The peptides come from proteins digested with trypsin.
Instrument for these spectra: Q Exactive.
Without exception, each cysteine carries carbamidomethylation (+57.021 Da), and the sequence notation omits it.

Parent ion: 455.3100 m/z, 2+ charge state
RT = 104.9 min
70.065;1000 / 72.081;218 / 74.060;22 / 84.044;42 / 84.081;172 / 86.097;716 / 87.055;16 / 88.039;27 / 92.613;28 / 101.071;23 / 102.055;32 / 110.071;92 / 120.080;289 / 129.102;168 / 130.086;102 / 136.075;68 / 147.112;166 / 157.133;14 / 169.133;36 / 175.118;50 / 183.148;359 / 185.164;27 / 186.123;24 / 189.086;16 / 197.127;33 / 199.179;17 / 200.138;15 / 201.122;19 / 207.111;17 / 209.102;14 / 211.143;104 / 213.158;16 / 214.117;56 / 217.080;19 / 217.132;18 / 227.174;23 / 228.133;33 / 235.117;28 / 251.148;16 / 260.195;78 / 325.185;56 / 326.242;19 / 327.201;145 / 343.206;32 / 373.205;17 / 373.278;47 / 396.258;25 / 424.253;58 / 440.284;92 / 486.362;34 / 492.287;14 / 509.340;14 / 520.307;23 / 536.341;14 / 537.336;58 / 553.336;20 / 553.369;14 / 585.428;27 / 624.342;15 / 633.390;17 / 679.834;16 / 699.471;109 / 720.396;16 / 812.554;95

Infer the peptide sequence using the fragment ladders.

The neutral mass is 908.605 Da for the 2+ precursor at m/z 455.3100.

y-ion series, C-terminus onward, starting at 19.018 (water plus a proton):
y1 147.112: +128.094 = K
y2 260.195: +113.083 = L/I
y3 373.278: +113.083 = L/I
y4 486.362: +113.084 = L/I
y5 585.428: +99.066 = V
y6 699.471: +114.043 = N
y7 812.554: +113.083 = L/I
Step from the last y ion to MH+: 97.06 = P

b series read N-terminus first; origin at a proton (1.007):
b2 211.143: +210.136 = possibly L/I + P (order not shown)
b3 325.185: +114.042 = N
b4 424.253: +99.068 = V
b5 537.336: +113.083 = L/I
Remainder from the last b ion to MH+ minus water: 354.27 = an unassigned stretch

PLNVLLLK is the matched peptide, and its calculated mass is 908.606 Da. The steps do not tell L from I, so the letters chosen there are not shown by the ladders.

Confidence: almost certain, 99%
Annotated peaks: {"147.112": "y1+ +K", "260.195": "y2+ +L", "373.278": "y3+ +L", "486.362": "y4+ +L", "585.428": "y5+ +V", "699.471": "y6+ +N", "812.554": "y7+ +L", "211.143": "b2+ +PL", "325.185": "b3+ +N", "424.253": "b4+ +V", "537.336": "b5+ +L", "129.102": "y1-H2O+", "130.086": "y1-NH3+", "520.307": "b5-NH3+", "633.390": "b6-NH3+", "183.148": "a2+", "396.258": "a4+", "509.340": "a5+", "185.164": "int VL-CO", "186.123": "int NV-CO", "199.179": "int LL-CO", "200.138": "int LN-CO", "213.158": "int VL", "214.117": "int NV", "227.174": "int LL", "228.133": "int LN", "326.242": "int VLL", "327.201": "int LNV", "440.284": "int LNVL", "70.065": "immonium P", "72.081": "immonium V", "84.081": "immonium K-NH3", "86.097": "immonium L/I", "87.055": "immonium N"}